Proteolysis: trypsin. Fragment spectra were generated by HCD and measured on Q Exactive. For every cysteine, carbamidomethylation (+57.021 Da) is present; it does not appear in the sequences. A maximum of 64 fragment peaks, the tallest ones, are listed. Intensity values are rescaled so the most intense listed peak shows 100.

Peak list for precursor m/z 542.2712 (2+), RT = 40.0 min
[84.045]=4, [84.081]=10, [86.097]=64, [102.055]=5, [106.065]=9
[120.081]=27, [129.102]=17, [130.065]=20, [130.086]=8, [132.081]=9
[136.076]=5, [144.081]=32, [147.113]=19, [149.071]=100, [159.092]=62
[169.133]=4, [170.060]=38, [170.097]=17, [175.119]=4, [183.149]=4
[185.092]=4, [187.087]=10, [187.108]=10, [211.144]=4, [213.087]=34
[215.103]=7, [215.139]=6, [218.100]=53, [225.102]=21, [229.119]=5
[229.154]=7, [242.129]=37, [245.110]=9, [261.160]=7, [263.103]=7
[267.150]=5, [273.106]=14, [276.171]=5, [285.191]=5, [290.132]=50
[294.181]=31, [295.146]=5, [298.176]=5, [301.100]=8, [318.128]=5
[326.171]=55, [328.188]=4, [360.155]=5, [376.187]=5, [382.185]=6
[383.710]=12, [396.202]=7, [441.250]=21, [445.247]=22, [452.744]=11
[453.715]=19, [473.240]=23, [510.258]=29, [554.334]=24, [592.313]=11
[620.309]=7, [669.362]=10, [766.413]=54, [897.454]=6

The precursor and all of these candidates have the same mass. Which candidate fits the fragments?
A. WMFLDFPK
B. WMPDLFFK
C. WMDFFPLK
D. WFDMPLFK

The answer is WMPDLFFK, option B. Ion types: b and y; matched: 5 for A, 9 for B, 5 for C and 3 for D.

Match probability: 99%
Peak identities: [(84.081, "immonium K-NH3"), (86.097, "immonium L/I"), (120.081, "immonium F"), (129.102, "y1-H2O+"), (130.086, "y1-NH3+"), (147.113, "y1+"), (159.092, "immonium W"), (276.171, "y2-H2O+"), (290.132, "a2+"), (294.181, "y2+"), (318.128, "b2+"), (326.171, "int(PDL)"), (376.187, "int(DLF)"), (383.710, "y6++"), (441.250, "y3+"), (473.240, "int(PDLF)"), (554.334, "y4+"), (620.309, "int(PDLFF)"), (669.362, "y5+"), (766.413, "y6+"), (897.454, "y7+")]